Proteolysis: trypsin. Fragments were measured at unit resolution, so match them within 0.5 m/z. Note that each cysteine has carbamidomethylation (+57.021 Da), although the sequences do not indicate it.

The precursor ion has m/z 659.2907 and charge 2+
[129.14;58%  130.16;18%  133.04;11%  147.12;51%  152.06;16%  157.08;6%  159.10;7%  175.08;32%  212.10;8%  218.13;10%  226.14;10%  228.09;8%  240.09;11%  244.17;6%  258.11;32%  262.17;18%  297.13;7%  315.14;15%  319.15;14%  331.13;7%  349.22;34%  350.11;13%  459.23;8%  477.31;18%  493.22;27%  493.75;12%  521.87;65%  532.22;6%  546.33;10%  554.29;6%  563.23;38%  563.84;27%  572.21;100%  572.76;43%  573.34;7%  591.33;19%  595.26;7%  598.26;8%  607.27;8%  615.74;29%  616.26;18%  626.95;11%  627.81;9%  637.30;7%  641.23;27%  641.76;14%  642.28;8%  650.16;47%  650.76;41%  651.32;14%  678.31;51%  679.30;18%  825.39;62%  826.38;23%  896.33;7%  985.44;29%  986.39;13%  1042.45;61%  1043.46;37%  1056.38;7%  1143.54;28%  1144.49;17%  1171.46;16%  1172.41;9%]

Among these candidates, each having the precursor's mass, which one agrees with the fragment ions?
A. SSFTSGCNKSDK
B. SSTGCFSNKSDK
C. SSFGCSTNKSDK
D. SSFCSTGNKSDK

Selected: B, SSTGCFSNKSDK. Compare the matched b and y ions: 11 for A, 17 for B, 11 for C and 11 for D.

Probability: 0.99
Assignments: 129.14 y_1-H2O, 147.12 y_1 or a_2, 157.08 b_2-H2O, 175.08 b_2, 244.17 y_2-H2O, 258.11 b_3-H2O, 262.17 y_2, 315.14 b_4-H2O, 331.13 y_3-H2O, 349.22 y_3, 459.23 y_4-H2O, 477.31 y_4, 493.22 b_5, 521.87 y_9(2+), 572.21 y_10(2+), 591.33 y_5, 615.74 y_11(2+), 650.16 precursor-H2O(2+), 678.31 y_6, 679.30 y_6 M+1, 825.39 y_7, 826.38 y_7 M+1, 985.44 y_8, 986.39 y_8 M+1, 1042.45 y_9, 1043.46 y_9 M+1, 1056.38 b_10, 1143.54 y_10, 1144.49 y_10 M+1, 1171.46 b_11, 1172.41 b_11 M+1